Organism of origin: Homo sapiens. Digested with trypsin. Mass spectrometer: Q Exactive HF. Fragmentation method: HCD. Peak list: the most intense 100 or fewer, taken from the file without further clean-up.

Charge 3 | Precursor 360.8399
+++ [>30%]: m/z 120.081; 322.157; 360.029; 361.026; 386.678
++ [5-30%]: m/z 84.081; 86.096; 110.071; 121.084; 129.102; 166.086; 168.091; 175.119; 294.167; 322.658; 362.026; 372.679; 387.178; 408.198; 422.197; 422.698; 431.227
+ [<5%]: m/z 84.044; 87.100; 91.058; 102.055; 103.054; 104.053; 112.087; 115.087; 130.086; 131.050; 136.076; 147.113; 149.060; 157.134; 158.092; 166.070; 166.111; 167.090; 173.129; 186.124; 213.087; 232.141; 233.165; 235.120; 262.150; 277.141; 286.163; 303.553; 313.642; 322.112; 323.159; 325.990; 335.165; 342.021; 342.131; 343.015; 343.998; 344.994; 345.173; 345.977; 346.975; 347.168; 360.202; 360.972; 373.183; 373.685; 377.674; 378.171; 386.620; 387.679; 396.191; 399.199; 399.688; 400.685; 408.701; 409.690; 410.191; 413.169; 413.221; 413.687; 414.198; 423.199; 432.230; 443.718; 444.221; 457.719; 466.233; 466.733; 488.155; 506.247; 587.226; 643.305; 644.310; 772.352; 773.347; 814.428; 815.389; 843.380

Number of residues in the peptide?
The peptide has 9 residues.

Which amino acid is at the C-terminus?
K, lysine.

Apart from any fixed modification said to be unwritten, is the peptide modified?
None.

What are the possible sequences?
1. HQATHTEEK [90%]

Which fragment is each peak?
mz,ion
84.044,imm(E-18)
84.081,imm(K-17)
102.055,imm(E)
110.071,imm(H)
129.102,y1-18
130.086,y1-17
147.113,y1
313.642,y5-17^2
322.157,y5^2
322.658,y5^2 M+1
323.159,y5^2 M+2
372.679,y6^2
373.183,y6^2 M+1
373.685,y6^2 M+2
399.688,y7-17^2
408.198,y7^2
408.701,y7^2 M+1
506.247,y4
643.305,y5
644.310,y5 M+1
815.389,y7

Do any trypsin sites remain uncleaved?
Missed sites: 0.